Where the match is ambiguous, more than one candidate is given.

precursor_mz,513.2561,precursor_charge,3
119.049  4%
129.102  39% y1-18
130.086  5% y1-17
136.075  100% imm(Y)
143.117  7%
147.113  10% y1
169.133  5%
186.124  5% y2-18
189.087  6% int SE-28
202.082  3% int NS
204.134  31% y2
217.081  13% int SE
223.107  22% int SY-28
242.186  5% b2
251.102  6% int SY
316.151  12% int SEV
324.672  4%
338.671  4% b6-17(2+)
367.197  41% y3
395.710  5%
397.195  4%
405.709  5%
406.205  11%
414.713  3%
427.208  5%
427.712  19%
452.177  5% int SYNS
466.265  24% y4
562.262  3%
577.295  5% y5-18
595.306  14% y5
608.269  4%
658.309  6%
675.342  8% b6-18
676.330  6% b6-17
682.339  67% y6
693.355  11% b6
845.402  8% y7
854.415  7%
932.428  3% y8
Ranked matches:
#1 LKSYNSYSEVYGK 99%
Mods: none
Theoretical neutral mass: 1536.7460 Da
Precursor error: +0.3 ppm
Intensity explained: 83%
Cleavages seen: 9 of 12
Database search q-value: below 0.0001
Protein: Uncharacterized protein (SAMN05192540_0664, A0A1H4JZP9)
Residues: 215-227
Neutral mass: 1536.746 Da
Residues whose order the peaks leave open: L1-K2, S3-N5

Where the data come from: Sample: Maribacter sp. MAR_2009_72. Sample conditions: strain: MAR_2009_72 (DSM 29384); material: cells; medium: HaHa_100V with 0.3 g/L casamino acids; treatment: galactose; dose: 2 g/L; time: harvest at OD600 0.25. Digest: trypsin. Mass spectrometer Q Exactive HF, fragmentation HCD.